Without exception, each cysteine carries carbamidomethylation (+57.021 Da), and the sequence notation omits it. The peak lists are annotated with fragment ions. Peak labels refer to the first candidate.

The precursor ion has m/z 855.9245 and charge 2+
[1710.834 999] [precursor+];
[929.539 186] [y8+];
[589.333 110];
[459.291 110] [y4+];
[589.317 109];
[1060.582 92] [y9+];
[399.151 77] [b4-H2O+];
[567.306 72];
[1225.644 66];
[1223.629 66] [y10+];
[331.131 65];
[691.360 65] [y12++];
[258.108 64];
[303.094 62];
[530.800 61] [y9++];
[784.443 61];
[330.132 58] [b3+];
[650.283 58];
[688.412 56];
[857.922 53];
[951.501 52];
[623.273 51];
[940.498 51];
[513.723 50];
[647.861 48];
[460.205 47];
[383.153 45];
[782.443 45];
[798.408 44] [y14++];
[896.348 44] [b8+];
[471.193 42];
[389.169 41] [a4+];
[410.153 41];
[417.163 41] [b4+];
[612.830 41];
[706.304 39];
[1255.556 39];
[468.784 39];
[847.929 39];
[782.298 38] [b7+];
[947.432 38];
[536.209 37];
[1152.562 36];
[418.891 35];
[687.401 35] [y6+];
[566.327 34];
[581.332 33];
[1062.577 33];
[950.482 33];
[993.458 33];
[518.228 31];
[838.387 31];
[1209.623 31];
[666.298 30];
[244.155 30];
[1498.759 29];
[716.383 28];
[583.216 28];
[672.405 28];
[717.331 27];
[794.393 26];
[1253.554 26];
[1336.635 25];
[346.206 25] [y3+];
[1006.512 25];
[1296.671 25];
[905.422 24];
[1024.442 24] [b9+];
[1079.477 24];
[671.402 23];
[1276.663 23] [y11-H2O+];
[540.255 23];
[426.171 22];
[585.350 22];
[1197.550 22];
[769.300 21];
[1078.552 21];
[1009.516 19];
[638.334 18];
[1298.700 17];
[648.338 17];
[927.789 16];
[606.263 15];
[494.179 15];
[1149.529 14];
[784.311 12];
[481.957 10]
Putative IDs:
- DVDSAYMNKVELQAK: confident, 99%
PTMs: none
Elemental formula: C73H119N19O26S
Calculated mass: 1709.8294 Da
Bond coverage: 10 of 14
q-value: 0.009
Residues whose order the peaks leave open: V2-D3, V10-E11, Q13-K15

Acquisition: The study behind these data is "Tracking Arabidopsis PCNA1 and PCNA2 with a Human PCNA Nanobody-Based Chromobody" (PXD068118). The sample material stems from Arabidopsis thaliana. Recorded for this sample: material: flower buds; treatment: pull-down with RFP-Trap; extract: formaldehyde cross-linked RFP-Trap immunoprecipitate. The peptides result from digestion with trypsin. Recorded on timsTOF Pro 2.